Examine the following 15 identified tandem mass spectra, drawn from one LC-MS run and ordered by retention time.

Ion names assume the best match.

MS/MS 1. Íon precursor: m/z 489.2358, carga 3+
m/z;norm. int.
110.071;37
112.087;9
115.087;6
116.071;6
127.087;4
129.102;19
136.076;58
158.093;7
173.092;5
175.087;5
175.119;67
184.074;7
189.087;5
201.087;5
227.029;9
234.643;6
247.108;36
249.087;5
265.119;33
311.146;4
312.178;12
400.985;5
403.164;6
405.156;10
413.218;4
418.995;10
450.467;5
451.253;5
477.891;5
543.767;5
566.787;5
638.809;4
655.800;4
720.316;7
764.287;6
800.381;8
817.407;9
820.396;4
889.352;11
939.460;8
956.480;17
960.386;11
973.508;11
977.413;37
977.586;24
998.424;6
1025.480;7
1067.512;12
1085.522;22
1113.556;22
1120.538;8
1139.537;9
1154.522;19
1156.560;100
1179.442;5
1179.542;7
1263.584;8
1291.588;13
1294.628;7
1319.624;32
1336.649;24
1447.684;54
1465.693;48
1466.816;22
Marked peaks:
m/z 175.119: y1 +R
m/z 312.178: y2 +H
m/z 234.643: y3(2+) +R
m/z 817.407: y6 +GYE
m/z 973.508: y7 +R
m/z 1336.649: y10 +YAE
m/z 998.424: b8
m/z 1154.522: b9 +R
m/z 1291.588: b10 +H
m/z 158.093: y1-NH3
m/z 451.253: y3-NH3
m/z 800.381: y6-NH3
m/z 956.480: y7-NH3
m/z 1085.522: y8-NH3
m/z 1156.560: y9-NH3
m/z 1319.624: y10-NH3
m/z 265.119: a2
m/z 1263.584: a10
m/z 1465.693: prec
m/z 173.092: internal AE-CO
m/z 201.087: internal AE
m/z 110.071: immonium H
m/z 112.087: immonium R-NH3
m/z 136.076: immonium Y
Rank 1: EYAERGYERHR
Conf.: 99%
Also possible: -
Mass error: -0.2 ppm
Bond coverage: 6 of 10
Species: Homo sapiens

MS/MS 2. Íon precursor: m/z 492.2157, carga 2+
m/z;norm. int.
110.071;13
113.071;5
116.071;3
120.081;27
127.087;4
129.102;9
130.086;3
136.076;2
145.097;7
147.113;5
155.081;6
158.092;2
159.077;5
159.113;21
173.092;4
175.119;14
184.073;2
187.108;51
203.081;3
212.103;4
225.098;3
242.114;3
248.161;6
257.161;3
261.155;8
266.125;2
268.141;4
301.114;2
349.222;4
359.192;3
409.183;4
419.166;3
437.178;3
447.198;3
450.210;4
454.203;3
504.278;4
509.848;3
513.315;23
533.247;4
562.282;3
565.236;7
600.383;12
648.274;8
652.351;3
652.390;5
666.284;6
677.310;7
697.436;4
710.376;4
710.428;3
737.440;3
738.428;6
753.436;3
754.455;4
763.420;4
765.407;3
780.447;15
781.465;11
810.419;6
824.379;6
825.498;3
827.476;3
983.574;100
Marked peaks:
m/z 187.108: y2 +PA
m/z 437.178: b4
m/z 565.236: b5 +Q
m/z 666.284: b6 +T
m/z 419.166: b4-H2O
m/z 648.274: b6-H2O
m/z 409.183: a4
m/z 110.071: immonium H
Rank 1: DPSHQTMPA
Conf.: 98%
Also possible: -
Mass error: -1.0 ppm
Bond coverage: 4 of 8
Species: Homo sapiens

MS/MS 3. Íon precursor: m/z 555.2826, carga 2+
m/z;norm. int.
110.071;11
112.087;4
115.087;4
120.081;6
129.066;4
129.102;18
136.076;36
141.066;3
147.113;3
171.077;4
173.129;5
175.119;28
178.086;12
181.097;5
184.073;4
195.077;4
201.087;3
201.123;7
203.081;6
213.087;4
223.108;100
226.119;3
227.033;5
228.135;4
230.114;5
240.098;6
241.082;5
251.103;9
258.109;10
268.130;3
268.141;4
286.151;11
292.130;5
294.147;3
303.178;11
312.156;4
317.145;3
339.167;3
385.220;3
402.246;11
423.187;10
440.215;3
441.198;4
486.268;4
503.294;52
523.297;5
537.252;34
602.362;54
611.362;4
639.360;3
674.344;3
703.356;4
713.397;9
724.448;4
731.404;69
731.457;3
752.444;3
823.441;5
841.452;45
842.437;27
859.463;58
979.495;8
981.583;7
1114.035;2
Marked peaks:
m/z 175.119: y1 +R
m/z 303.178: y2 +Q
m/z 402.246: y3 +V
m/z 503.294: y4 +T
m/z 602.362: y5 +V
m/z 731.404: y6 +E
m/z 859.463: y7 +Q
m/z 251.103: b2 +SY
m/z 286.151: y2-NH3
m/z 385.220: y3-NH3
m/z 486.268: y4-NH3
m/z 713.397: y6-H2O
m/z 841.452: y7-H2O
m/z 842.437: y7-NH3
m/z 223.108: a2
m/z 173.129: internal VT-CO
m/z 201.123: internal VT
m/z 228.135: internal VQ
m/z 230.114: internal QE-CO
m/z 240.098: internal QE-H2O
m/z 258.109: internal QE
m/z 292.130: internal YQ
m/z 112.087: immonium R-NH3
m/z 136.076: immonium Y
Rank 1: SYQEVTVQR
Conf.: 99%
Also possible: -
Mass error: -0.6 ppm
Bond coverage: 7 of 8
Species: Homo sapiens

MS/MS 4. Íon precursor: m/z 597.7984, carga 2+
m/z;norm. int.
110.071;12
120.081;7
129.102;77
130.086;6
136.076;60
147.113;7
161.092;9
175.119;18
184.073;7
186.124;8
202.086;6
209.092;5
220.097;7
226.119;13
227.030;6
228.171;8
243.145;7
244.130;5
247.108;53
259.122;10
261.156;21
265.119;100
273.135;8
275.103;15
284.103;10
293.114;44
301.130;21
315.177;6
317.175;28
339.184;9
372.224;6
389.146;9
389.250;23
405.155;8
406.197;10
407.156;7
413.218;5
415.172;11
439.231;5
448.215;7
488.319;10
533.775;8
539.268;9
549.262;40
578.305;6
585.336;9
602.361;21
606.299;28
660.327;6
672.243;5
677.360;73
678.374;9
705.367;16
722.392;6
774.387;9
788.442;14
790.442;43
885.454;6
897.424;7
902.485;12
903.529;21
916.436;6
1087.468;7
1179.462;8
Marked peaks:
m/z 147.113: y1 +K
m/z 261.156: y2 +N
m/z 389.250: y3 +K
m/z 488.319: y4 +V
m/z 602.361: y5 +N
m/z 788.442: y6 +W
m/z 902.485: y7 +N
m/z 293.114: b2 +EY
m/z 407.156: b3 +N
m/z 129.102: y1-H2O
m/z 130.086: y1-NH3
m/z 243.145: y2-H2O
m/z 244.130: y2-NH3
m/z 372.224: y3-NH3
m/z 585.336: y5-NH3
m/z 885.454: y7-NH3
m/z 275.103: b2-H2O
m/z 389.146: b3-H2O
m/z 916.436: b7-H2O
m/z 265.119: a2
m/z 415.172: internal NWN
m/z 136.076: immonium Y
Rank 1: EYNWNVKNK
Conf.: 99%
Also possible: -
Mass error: -0.6 ppm
Bond coverage: 7 of 8
Species: Homo sapiens

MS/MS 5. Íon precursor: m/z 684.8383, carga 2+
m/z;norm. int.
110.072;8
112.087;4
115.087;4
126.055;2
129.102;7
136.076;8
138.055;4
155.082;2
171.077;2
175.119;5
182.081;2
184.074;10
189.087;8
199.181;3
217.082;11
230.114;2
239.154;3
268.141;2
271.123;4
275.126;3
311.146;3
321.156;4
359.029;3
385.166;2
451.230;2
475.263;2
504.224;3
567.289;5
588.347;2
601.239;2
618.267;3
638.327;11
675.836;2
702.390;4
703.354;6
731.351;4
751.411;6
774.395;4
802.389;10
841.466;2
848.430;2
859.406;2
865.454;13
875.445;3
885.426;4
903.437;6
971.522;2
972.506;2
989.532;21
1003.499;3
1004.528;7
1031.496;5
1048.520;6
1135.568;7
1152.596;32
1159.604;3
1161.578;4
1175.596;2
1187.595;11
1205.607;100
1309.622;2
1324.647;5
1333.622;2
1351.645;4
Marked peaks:
m/z 182.081: y1 +Y
m/z 567.289: y4 +TQR
m/z 638.327: y5 +A
m/z 751.411: y6 +L
m/z 865.454: y7 +N
m/z 1152.596: y9 +MR
m/z 217.082: b2 +SE
m/z 504.224: b4 +MR
m/z 618.267: b5 +N
m/z 731.351: b6 +L
m/z 802.389: b7 +A
m/z 903.437: b8 +T
m/z 1031.496: b9 +Q
m/z 1187.595: b10 +R
m/z 321.156: y2-NH3
m/z 848.430: y7-NH3
m/z 1004.528: y8-NH3
m/z 1135.568: y9-NH3
m/z 601.239: b5-NH3
m/z 885.426: b8-H2O
m/z 189.087: a2
m/z 703.354: a6
m/z 774.395: a7
m/z 875.445: a8
m/z 1003.499: a9
m/z 1159.604: a10
m/z 675.836: prec-H2O(2+)
m/z 112.087: immonium R-NH3
m/z 136.076: immonium Y
Rank 1: SEMRNLATQRY
Conf.: 99%
Also possible: -
Mass error: +0.3 ppm
Bond coverage: 8 of 10
Species: Homo sapiens

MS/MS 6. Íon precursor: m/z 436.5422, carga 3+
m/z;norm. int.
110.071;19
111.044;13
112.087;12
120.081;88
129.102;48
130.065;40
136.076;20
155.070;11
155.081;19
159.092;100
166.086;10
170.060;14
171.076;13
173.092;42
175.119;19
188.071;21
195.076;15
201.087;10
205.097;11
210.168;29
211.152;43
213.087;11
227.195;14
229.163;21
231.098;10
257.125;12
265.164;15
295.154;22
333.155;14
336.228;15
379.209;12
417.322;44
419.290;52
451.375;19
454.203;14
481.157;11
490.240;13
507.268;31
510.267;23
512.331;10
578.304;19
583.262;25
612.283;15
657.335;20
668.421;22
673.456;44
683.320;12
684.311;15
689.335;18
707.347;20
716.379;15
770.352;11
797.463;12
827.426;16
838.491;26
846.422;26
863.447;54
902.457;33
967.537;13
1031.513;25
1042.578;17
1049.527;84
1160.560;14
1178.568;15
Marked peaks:
m/z 166.086: y1 +F
m/z 379.209: y3 +RG
m/z 507.268: y4 +Q
m/z 578.304: y5 +A
m/z 707.347: y6 +E
m/z 863.447: y7 +R
m/z 1049.527: y8 +W
m/z 1178.568: y9 +E
m/z 205.097: y2-H2O
m/z 490.240: y4-NH3
m/z 689.335: y6-H2O
m/z 846.422: y7-NH3
m/z 1031.513: y8-H2O
m/z 1160.560: y9-H2O
m/z 583.262: b4-H2O
m/z 231.098: a2
m/z 112.087: immonium R-NH3
m/z 120.081: immonium F
m/z 159.092: immonium W
Rank 1: EEWREAQRGF
Conf.: 99%
Also possible: -
Mass error: -0.5 ppm
Bond coverage: 8 of 9
Species: Homo sapiens

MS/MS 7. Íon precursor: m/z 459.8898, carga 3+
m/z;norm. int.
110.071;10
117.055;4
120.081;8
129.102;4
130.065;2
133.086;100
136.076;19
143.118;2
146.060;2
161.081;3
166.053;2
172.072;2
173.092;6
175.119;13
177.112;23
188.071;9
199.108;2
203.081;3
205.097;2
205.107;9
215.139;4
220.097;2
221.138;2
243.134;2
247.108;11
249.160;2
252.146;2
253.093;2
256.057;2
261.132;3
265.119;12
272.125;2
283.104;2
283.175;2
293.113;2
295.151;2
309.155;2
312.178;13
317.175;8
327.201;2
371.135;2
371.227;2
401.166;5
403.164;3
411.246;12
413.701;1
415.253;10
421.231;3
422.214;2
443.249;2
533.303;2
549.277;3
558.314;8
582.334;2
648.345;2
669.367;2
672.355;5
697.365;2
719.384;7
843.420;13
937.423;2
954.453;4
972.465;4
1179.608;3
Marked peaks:
m/z 175.119: y1 +R
m/z 312.178: y2 +H
m/z 411.246: y3 +V
m/z 558.314: y4 +F
m/z 672.355: y5 +N
m/z 843.420: y7 +GN
m/z 422.214: y7(2+)
m/z 972.465: y8 +E
m/z 293.113: b2 +EY
m/z 295.151: y2-NH3
m/z 413.701: y7-NH3(2+)
m/z 954.453: y8-H2O
m/z 265.119: a2
m/z 110.071: immonium H
m/z 120.081: immonium F
m/z 136.076: immonium Y
Rank 1: EYLEGNNFVHR
Conf.: 99%
Also possible: -
Mass error: +0.2 ppm
Bond coverage: 8 of 10
Species: Homo sapiens

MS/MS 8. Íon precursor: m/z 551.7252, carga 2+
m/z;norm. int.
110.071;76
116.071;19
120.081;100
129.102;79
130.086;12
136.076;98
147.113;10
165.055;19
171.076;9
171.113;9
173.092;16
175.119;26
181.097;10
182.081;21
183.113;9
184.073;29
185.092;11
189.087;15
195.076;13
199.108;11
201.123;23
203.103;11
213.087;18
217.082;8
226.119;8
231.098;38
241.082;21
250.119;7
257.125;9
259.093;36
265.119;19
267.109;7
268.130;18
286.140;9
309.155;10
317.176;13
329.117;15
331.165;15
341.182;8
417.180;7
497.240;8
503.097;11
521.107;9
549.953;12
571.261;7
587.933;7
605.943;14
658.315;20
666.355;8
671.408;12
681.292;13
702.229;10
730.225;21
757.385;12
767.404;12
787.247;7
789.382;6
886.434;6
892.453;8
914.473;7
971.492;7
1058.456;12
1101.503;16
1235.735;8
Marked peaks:
m/z 182.081: y1 +Y
m/z 329.117: y2 +M[+15.9949]
m/z 259.093: b2 +EE
m/z 265.119: y2-CH4SO
m/z 681.292: y6-CH4SO
m/z 241.082: b2-H2O
m/z 231.098: a2
m/z 268.130: internal PTS-H2O
m/z 286.140: internal PTS
m/z 417.180: internal PTSM
m/z 136.076: immonium Y
Rank 1: EEVPTSMM[+15.9949]Y
Conf.: 85%
Also possible: -
Mass error: -0.0 ppm
Bond coverage: 3 of 8
Species: Homo sapiens

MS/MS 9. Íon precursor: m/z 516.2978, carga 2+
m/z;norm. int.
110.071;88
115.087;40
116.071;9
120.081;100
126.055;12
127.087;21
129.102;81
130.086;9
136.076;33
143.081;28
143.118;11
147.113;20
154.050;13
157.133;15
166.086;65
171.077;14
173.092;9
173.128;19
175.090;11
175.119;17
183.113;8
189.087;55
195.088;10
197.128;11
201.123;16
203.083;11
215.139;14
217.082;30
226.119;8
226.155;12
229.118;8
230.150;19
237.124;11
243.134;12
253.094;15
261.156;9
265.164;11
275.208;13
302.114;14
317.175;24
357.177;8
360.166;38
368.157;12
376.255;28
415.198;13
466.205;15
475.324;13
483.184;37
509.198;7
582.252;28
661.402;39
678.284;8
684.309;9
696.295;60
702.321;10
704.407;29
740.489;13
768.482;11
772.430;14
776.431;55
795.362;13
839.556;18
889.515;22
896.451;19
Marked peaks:
m/z 147.113: y1 +K
m/z 275.208: y2 +K
m/z 376.255: y3 +T
m/z 475.324: y4 +V
m/z 661.402: y5 +W
m/z 776.431: y6 +D
m/z 889.515: y7 +L
m/z 143.081: b2 +AA
m/z 129.102: y1-H2O
m/z 130.086: y1-NH3
m/z 115.087: a2
Rank 1: AALDWVTKK
Conf.: 99%
Also possible: -
Mass error: -0.1 ppm
Bond coverage: 7 of 8
Species: Homo sapiens

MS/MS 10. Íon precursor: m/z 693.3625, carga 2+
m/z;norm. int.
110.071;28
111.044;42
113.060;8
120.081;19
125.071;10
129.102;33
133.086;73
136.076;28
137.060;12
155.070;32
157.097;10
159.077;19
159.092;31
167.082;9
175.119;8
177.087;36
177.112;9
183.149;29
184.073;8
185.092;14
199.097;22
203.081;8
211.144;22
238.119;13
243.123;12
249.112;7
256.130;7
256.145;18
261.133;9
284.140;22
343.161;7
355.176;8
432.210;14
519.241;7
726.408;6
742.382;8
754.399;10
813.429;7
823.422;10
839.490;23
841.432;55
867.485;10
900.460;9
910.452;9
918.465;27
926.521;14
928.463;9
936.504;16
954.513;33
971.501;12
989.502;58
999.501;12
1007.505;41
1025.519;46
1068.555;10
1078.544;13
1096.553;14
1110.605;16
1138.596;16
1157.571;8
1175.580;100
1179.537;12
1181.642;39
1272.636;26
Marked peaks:
m/z 177.087: y2 +SA
m/z 432.210: y5 +PSA
m/z 519.241: y6 +S
m/z 918.465: y10
m/z 989.502: y11 +A
m/z 1175.580: y12 +W
m/z 1272.636: y13 +P
m/z 211.144: b2 +LP
m/z 867.485: b8
m/z 954.513: b9 +S
m/z 1138.596: b11 +PS
m/z 159.077: y2-H2O
m/z 813.429: y9-H2O
m/z 900.460: y10-H2O
m/z 1157.571: y12-H2O
m/z 936.504: b9-H2O
m/z 183.149: a2
m/z 839.490: a8
m/z 926.521: a9
m/z 1110.605: a11
m/z 238.119: internal PSA-H2O
m/z 256.130: internal PSA
m/z 343.161: internal SPSA
m/z 355.176: internal PWA
m/z 159.092: immonium W
Rank 1: LPWASRGVSPSASA
Conf.: 99%
Also possible: -
Mass error: +0.4 ppm
Bond coverage: 8 of 13
Species: Homo sapiens

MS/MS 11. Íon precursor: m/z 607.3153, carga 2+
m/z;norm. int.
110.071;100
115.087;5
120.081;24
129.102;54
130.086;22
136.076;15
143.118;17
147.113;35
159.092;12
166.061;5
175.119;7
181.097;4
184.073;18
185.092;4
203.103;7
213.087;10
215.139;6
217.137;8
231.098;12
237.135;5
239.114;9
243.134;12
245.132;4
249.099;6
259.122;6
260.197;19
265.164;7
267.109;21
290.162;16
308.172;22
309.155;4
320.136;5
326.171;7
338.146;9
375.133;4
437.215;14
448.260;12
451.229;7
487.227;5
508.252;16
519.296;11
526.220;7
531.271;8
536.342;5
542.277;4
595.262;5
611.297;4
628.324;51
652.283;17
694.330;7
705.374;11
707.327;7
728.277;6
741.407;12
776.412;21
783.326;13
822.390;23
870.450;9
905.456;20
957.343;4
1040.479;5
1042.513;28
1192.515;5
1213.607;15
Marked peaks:
m/z 175.119: y1 +R
m/z 531.271: y5
m/z 628.324: y6 +P
m/z 741.407: y7 +L
m/z 870.450: y8 +E
m/z 231.098: b2 +ET
m/z 611.297: y6-NH3
m/z 213.087: b2-H2O
m/z 326.171: b3-H2O
m/z 203.103: a2
Rank 1: ETLELPPGCVR
Conf.: 90%
Also possible: -
Mass error: -1.0 ppm
Bond coverage: 6 of 10
Species: Homo sapiens
Likely interfering peptide: AVHEAWAGMLK, 2+, precursor 606.81. Ions: y1 147.113, y2 260.197, b3 308.172, b4 437.215, y4 448.260, b5 508.252, y5 519.296, b6 694.330, y6 705.374, y7 776.412, b8 822.390, y8 905.456, y9 1042.513

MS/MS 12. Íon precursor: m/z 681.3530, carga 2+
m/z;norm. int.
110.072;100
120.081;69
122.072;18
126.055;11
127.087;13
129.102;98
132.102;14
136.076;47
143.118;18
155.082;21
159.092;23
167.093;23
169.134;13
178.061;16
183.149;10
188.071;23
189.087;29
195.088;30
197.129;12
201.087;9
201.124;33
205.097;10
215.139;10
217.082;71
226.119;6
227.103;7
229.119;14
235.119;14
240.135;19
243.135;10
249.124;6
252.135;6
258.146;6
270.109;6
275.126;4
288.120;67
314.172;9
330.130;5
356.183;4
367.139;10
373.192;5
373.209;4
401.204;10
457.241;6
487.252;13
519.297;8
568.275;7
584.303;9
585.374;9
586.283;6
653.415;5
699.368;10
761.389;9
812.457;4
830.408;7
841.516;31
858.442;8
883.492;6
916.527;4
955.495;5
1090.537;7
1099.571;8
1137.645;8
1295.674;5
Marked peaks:
m/z 132.102: y1 +L
m/z 519.297: y4 +KQM
m/z 217.082: b2 +SE
m/z 288.120: b3 +A
m/z 401.204: b4 +L
m/z 1099.571: b10
m/z 373.192: y3-H2O
m/z 830.408: y7-H2O
m/z 270.109: b3-H2O
m/z 189.087: a2
m/z 373.209: a4
Rank 1: SEALLEAEKQML
Conf.: 99%
Also possible: -
Mass error: +0.5 ppm
Bond coverage: 6 of 11
Species: Homo sapiens

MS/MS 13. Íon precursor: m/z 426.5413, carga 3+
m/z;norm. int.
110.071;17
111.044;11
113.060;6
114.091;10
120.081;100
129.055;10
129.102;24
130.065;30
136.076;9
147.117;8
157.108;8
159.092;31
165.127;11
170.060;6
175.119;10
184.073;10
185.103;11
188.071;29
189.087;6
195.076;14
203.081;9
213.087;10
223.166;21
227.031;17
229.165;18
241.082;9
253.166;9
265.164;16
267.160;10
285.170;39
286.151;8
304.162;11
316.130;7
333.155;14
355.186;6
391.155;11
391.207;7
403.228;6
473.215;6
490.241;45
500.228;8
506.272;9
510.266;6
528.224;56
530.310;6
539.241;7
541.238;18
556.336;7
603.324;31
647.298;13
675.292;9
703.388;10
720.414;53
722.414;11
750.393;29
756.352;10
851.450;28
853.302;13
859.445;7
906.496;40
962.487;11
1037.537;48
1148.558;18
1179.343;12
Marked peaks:
m/z 490.241: y3 +REW
m/z 603.324: y4 +L
m/z 750.393: y5 +F
m/z 906.496: y6 +R
m/z 1037.537: y7 +M
m/z 241.082: b2 +[-17.0265]-QE
m/z 528.224: b4 +MR
m/z 675.292: b5 +F
m/z 316.130: y2-H2O
m/z 473.215: y3-NH3
m/z 510.266: y7-H2O(2+)
m/z 1148.558: y8-H2O
m/z 213.087: a2
m/z 500.228: a4
m/z 647.298: a5
m/z 286.151: internal RE
m/z 120.081: immonium F
m/z 159.092: immonium W
Rank 1: [-17.0265]-QEMRFLREW
Conf.: 99%
Also possible: -
Mass error: -0.2 ppm
Bond coverage: 5 of 8
Species: Homo sapiens

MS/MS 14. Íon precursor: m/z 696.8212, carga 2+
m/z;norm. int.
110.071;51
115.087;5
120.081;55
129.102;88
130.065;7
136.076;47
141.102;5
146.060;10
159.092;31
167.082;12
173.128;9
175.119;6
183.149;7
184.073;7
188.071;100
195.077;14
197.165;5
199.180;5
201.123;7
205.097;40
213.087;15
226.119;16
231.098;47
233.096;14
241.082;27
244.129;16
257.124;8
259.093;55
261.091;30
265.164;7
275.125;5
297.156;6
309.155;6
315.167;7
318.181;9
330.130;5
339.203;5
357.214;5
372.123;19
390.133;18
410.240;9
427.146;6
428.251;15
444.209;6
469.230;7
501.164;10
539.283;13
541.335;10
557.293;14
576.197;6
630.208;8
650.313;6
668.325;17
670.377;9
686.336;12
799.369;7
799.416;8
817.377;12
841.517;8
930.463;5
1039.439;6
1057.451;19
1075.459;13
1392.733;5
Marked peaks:
m/z 205.097: y1 +W
m/z 318.181: y2 +L
m/z 259.093: b2 +EE
m/z 390.133: b3 +M
m/z 1075.459: b9
m/z 241.082: b2-H2O
m/z 372.123: b3-H2O
m/z 501.164: b4-H2O
m/z 630.208: b5-H2O
m/z 1057.451: b9-H2O
m/z 231.098: a2
m/z 315.167: internal ADK
m/z 330.130: internal EEA
m/z 357.214: internal DKL
m/z 428.251: internal ADKL
m/z 444.209: internal EADK
m/z 159.092: immonium W
Rank 1: EEMEEADKLLW
Conf.: 90%
Also possible: -
Mass error: -0.0 ppm
Bond coverage: 4 of 10
Species: Homo sapiens

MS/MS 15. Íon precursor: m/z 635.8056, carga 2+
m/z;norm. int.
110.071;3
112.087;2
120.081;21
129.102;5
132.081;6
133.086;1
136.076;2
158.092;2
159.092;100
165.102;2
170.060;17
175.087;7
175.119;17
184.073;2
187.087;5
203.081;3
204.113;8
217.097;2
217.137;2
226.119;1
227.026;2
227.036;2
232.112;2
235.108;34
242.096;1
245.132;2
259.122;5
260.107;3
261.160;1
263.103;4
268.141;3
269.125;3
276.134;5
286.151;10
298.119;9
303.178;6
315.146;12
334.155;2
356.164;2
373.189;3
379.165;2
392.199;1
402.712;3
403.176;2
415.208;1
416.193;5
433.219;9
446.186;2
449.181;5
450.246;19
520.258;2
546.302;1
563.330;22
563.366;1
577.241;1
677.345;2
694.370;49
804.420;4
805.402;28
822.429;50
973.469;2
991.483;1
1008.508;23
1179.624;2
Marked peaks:
m/z 175.119: y1 +R
m/z 303.178: y2 +Q
m/z 450.246: y3 +F
m/z 563.330: y4 +I
m/z 694.370: y5 +M
m/z 822.429: y6 +Q
m/z 1008.508: y7 +W
m/z 263.103: b2 +DF
m/z 449.181: b3 +W
m/z 577.241: b4 +Q
m/z 158.092: y1-NH3
m/z 286.151: y2-NH3
m/z 433.219: y3-NH3
m/z 546.302: y4-NH3
m/z 677.345: y5-NH3
m/z 805.402: y6-NH3
m/z 991.483: y7-NH3
m/z 235.108: a2
m/z 217.137: internal MI-CO
m/z 232.112: internal QM-CO
m/z 245.132: internal MI
m/z 260.107: internal QM
m/z 261.160: internal IF
m/z 276.134: internal FQ
m/z 315.146: internal WQ
m/z 334.155: internal FW
m/z 373.189: internal QMI
m/z 392.199: internal MIF
m/z 446.186: internal WQM
m/z 520.258: internal QMIF
m/z 112.087: immonium R-NH3
m/z 120.081: immonium F
m/z 159.092: immonium W
Rank 1: DFWQMIFQR
Conf.: 99%
Also possible: -
Mass error: +0.1 ppm
Bond coverage: 7 of 8
Species: Homo sapiens

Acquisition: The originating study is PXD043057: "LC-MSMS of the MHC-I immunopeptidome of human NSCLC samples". The origin of the sample is Homo sapiens. Digestion protocol: none (no protease). The instrument used was orbitrap.